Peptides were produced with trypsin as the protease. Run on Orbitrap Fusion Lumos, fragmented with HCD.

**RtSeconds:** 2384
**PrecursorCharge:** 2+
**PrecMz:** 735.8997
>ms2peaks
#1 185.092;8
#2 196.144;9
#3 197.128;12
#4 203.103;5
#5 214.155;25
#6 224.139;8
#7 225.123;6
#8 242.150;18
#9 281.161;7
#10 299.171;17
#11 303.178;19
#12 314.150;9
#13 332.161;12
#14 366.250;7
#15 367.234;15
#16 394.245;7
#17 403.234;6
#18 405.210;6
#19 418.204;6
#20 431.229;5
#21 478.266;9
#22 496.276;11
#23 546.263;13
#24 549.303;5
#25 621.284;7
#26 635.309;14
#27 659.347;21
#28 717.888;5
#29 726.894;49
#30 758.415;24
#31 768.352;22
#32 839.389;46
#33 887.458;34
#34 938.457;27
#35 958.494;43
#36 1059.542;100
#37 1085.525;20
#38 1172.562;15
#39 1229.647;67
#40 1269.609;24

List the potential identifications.
QLGITAEVIQDAGR - 99%

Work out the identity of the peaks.
214.155  a(2)
224.139  b(2)-H2O
225.123  b(2)-NH3
242.150  b(2)
281.161  b(3)-H2O
299.171  b(3)
303.178  y(3)
394.245  b(4)-H2O
418.204  y(4)
496.276  b(5)-NH3
546.263  y(5)
659.347  y(6)
726.894  prec-H2O++
758.415  y(7)
887.458  y(8)
958.494  y(9)
1059.542  y(10)
1229.647  y(12)